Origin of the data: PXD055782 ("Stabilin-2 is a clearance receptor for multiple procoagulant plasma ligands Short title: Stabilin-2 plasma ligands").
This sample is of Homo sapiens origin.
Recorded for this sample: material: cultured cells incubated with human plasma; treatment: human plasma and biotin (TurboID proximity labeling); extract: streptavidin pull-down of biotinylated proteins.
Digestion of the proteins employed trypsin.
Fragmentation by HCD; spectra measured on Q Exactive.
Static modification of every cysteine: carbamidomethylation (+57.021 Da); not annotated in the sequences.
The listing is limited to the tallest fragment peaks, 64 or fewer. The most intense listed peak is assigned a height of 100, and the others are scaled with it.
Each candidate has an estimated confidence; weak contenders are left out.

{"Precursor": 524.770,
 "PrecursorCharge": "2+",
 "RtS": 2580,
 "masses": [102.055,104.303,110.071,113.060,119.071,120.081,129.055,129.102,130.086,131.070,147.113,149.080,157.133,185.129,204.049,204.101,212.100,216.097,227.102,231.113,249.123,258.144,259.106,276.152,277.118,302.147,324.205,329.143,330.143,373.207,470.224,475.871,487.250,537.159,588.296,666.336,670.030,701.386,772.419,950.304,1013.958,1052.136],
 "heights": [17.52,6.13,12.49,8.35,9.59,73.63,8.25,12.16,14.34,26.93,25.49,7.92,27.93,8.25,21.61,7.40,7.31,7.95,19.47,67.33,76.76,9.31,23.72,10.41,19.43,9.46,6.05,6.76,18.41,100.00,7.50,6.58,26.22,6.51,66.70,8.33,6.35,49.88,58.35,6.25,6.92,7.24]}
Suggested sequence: EFALTNPEK
Certainty: very high, 99%
Other candidates: n/a
Molecular formula: C47H73N11O16 | Intensity explained: 73% | Cleavages seen: 7 of 8 | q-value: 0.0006 | Organism: Homo sapiens | Neutral mass: 1047.525 Da | Order not fixed by the main ion series: E1-F2
Annotation: 102.055 is a1, 120.081 is immonium F, 129.102 is y1-H2O, 130.086 is y1-NH3, 147.113 is y1, 157.133 is int(AL-CO), 185.129 is int(AL), 212.100 is int(NP), 216.097 is int(TN), 227.102 is int(PE), 249.123 is a2, 258.144 is y2-H2O, 259.106 is b2-H2O, 276.152 is y2, 277.118 is b2, 330.143 is b3-H2O, 373.207 is y3, 470.224 is y4-NH3, 487.250 is y4, 588.296 is y5, 701.386 is y6, 772.419 is y7